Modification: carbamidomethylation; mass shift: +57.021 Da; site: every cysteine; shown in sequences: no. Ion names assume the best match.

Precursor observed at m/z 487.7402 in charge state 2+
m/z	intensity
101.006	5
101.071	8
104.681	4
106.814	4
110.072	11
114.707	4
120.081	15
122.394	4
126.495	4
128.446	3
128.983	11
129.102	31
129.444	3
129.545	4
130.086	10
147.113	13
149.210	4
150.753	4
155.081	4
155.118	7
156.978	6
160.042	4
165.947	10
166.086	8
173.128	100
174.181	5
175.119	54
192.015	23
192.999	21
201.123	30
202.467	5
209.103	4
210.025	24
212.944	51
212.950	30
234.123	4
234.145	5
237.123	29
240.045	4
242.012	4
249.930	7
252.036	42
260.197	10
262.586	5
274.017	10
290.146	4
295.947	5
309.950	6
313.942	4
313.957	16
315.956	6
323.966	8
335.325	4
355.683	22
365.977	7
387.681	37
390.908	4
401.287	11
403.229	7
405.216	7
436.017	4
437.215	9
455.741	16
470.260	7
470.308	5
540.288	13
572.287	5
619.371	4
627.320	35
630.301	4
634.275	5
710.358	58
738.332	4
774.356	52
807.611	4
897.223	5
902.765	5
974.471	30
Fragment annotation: imm H = 110.072; a2 = 173.128; y1 = 175.119; b2 = 201.123; y2 = 290.146; y6-CH4SO(2+) = 355.683; y6(2+) = 387.681; y3 = 403.229; y7-CH4SO(2+) = 405.216; y7(2+) = 437.215; p-CH4SO(2+) = 455.741; y4 = 540.288; y5 = 627.320; y6-CH4SO = 710.358; y6 = 774.356; p = 974.471
Putative IDs:
- TVM(ox)SHLDR - almost certain
Formula: C39H67N13O14S
Precursor error: +0.8 ppm
Matched intensity: 46%
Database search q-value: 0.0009
Species: Homo sapiens
Precursor neutral mass: 973.466 Da
Order taken from the database: none

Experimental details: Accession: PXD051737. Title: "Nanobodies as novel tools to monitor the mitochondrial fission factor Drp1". Sample species: Homo sapiens. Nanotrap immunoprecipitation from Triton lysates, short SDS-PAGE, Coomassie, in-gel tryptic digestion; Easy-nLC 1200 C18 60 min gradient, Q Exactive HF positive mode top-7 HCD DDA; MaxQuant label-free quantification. Conditions of this sample: strain: U2OS; material: cell lysate pull-down (bound fraction); extract: nanotrap immunoprecipitation. Proteins were proteolysed with trypsin. The mass spectrometer used for acquisition was Q Exactive HF. Peaks come from MaxQuant's processed lists, in which most multiply charged fragments are given as 1+.